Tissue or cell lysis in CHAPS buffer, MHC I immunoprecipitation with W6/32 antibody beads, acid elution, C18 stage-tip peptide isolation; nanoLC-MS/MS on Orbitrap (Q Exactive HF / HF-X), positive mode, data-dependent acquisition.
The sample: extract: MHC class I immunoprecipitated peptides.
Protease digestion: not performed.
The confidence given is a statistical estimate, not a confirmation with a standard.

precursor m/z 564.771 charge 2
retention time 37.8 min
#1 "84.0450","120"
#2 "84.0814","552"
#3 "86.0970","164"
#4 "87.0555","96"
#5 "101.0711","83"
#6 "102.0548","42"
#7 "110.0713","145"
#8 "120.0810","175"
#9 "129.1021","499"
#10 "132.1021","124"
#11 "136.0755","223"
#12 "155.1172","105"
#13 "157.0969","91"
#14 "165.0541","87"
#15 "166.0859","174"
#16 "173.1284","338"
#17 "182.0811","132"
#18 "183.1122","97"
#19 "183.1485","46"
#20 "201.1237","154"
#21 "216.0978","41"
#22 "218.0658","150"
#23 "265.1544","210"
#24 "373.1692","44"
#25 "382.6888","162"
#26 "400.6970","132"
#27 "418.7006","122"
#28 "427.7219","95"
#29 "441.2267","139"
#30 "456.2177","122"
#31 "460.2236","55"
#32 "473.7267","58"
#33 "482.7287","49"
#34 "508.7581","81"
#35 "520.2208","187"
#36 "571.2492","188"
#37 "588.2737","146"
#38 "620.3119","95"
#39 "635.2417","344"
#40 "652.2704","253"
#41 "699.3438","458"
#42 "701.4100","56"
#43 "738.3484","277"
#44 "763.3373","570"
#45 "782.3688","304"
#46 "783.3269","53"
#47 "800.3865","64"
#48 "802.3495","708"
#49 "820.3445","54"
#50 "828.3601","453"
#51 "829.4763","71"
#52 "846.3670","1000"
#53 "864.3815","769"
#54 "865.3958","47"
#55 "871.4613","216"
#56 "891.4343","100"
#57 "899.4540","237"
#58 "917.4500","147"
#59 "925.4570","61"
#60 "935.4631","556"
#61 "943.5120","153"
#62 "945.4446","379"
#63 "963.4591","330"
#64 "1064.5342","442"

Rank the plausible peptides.
* RTM(ox)DDKTVF | confident, 99%

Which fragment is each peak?
- 84.0814: imm K-NH3
- 120.0810: imm F
- 166.0859: y1+
- 265.1544: y2+
- 373.1692: b6-H2O++
- 456.2177: b4-CH4SO+
- 473.7267: b8-NH3++
- 520.2208: b4+
- 571.2492: b5-CH4SO+
- 635.2417: b5+
- 699.3438: b6-CH4SO+
- 763.3373: b6+
- 800.3865: b7-CH4SO+
- 846.3670: b7-H2O+
- 864.3815: b7+
- 899.4540: b8-CH4SO+
- 935.4631: a8+
- 945.4446: b8-H2O+
- 963.4591: b8+

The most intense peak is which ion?
Peak at m/z 846.3670, assigned b7-H2O+: the first 7 residues (RTMDDKT), charge 1+ after loss of water.